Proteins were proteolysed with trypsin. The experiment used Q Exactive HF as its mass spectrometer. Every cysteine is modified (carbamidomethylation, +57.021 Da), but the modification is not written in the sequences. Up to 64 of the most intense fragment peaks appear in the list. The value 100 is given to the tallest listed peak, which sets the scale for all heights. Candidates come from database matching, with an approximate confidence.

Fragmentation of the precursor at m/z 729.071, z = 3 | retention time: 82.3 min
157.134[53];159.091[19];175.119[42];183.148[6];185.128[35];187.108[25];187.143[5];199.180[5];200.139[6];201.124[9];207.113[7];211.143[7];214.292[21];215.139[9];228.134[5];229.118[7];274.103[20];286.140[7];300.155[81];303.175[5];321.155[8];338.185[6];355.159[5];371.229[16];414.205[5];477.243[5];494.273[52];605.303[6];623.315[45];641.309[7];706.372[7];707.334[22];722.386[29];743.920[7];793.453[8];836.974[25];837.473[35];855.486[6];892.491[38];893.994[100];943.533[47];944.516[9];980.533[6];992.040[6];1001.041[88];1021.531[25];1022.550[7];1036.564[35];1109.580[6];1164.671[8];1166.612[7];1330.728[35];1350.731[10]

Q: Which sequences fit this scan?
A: LADVNSVRPLVEGLVEGVYR 0.99

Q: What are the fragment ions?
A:
* 175.119 = y1 +R
* 338.185 = y2 +Y
* 494.273 = y4 +GV
* 623.315 = y5 +E
* 722.386 = y6 +V
* 892.491 = y8 +GL
* 1021.531 = y9 +E
* 1330.728 = y12 +PLV
* 743.920 = y13++ +R
* 793.453 = y14++ +V
* 836.974 = y15++ +S
* 893.994 = y16++ +N
* 943.533 = y17++ +V
* 1001.041 = y18++ +D
* 1036.564 = y19++ +A
* 185.128 = b2 +LA
* 300.155 = b3 +D
* 1164.671 = b11
* 1350.731 = b13 +EG
* 321.155 = y2-NH3
* 477.243 = y4-NH3
* 605.303 = y5-H2O
* 992.040 = y18-H2O++
* 157.134 = a2
* 183.148 = internal PL-CO
* 187.108 = internal SV
* 201.124 = internal VE-CO
* 211.143 = internal PL
* 229.118 = internal VE
* 286.140 = internal ADV
* 837.473 = y15++ isotope

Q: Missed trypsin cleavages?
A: The peptide contains none.

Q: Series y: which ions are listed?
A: y1, y2, y4, y5, y6, y8, y9, y12, y13, y14, y15, y16, y17, y18 and y19.

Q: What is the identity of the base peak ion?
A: The peak at m/z 893.994 is assigned to y16++, which represents the last 16 residues (NSVRPLVEGLVEGVYR), charge 2+.

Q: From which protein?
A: Uncharacterized protein (DPMN_184266, A0A9D4I679), residues 1952 to 1971 (not unique: other genes encoding it, 1).